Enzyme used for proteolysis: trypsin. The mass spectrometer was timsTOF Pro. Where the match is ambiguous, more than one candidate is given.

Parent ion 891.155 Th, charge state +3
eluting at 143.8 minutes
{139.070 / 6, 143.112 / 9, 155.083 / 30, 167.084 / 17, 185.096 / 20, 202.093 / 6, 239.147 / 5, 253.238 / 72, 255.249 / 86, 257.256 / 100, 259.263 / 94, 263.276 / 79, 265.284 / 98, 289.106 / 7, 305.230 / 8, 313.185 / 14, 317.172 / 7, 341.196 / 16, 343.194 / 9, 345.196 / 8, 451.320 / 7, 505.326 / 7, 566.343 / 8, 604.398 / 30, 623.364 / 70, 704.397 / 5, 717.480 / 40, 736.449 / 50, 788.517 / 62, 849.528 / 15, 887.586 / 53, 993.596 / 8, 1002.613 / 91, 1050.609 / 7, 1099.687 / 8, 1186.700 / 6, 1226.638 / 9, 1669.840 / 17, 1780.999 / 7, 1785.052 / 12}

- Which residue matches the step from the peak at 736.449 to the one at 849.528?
  The spacing of 113.079 matches leucine or isoleucine (L/I), whose residue mass is 113.084.

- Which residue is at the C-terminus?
  Lysine (K).

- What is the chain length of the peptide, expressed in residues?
  21 residues long.

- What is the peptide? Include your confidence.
  (tmtpro)-LSVLAVDPSSC(cam)TSGGSLLGDK(tmtpro)
Conf.: 99%
Other candidates: none

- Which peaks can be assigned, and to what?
  451.320 = y1 | 505.326 = b2 | 566.343 = y2 | 604.398 = b3 | 623.364 = y3 | 717.480 = b4 | 736.449 = y4 | 788.517 = b5 | 849.528 = y5 | 887.586 = b6 | 993.596 = y7 | 1002.613 = b7 | 1050.609 = y8 | 1186.700 = b9 | 1669.840 = y14

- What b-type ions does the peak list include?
  b2, b3, b4, b5, b6, b7 and b9.

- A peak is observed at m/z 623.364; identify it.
  At m/z 623.364: y3, corresponding to the last 3 residues (GDK), charge 1+.